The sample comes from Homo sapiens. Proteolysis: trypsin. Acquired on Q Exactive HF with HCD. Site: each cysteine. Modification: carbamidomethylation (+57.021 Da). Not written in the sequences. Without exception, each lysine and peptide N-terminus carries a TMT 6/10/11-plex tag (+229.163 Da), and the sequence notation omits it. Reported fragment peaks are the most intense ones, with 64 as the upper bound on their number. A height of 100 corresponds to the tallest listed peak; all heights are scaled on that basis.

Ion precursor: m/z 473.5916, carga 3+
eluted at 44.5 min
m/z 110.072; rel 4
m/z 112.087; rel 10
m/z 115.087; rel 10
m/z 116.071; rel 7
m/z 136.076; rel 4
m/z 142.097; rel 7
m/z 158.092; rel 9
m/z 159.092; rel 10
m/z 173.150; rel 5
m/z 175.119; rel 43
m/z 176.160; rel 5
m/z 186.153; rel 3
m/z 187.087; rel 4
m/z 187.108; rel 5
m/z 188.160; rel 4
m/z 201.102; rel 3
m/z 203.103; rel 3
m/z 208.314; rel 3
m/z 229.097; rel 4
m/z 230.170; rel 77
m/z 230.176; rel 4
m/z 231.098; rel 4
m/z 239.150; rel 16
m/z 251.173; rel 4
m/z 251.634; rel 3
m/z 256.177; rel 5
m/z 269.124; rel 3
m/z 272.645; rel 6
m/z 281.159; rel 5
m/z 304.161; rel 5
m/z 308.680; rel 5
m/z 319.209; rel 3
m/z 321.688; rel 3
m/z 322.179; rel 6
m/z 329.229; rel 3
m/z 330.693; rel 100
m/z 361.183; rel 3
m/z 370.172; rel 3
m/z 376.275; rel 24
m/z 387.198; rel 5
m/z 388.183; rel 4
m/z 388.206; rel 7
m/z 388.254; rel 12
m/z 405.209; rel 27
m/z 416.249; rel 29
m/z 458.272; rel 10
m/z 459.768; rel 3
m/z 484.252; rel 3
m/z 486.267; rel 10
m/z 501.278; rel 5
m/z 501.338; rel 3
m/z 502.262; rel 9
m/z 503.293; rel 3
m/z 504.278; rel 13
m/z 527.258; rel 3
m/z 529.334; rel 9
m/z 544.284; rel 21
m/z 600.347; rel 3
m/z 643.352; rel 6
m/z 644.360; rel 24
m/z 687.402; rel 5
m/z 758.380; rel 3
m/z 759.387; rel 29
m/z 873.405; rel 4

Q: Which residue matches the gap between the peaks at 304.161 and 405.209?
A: The match is threonine (T): gap 101.048, residue mass 101.048.

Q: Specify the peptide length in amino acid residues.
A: 9 residues long.

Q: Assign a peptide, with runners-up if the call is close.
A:
1. WIDDVRTER | 99%

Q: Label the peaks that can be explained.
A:
mz,ion
112.087,imm(R-NH3)
158.092,y1-NH3
159.092,imm(W)
175.119,y1
203.103,int(TE-CO)
230.170,whole tag
231.098,int(TE)
256.177,int(VR)
272.645,y4-NH3²⁺
281.159,y4²⁺
304.161,y2
321.688,y5-H2O²⁺
322.179,y5-NH3²⁺
330.693,y5²⁺
387.198,y3-H2O
388.183,y3-NH3
388.206,y6²⁺
388.254,a1
405.209,y3
416.249,b1
486.267,int(VRTE)
501.338,a2
502.262,y8²⁺
529.334,b2
544.284,y4-NH3
643.352,y5-NH3
644.360,b3
758.380,y6-NH3
759.387,b4
873.405,y7-NH3

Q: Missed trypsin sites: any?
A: The chain stayed uncut after R6, which makes 1.

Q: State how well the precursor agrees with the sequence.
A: Theoretical m/z 473.5912; mass error +0.9 ppm.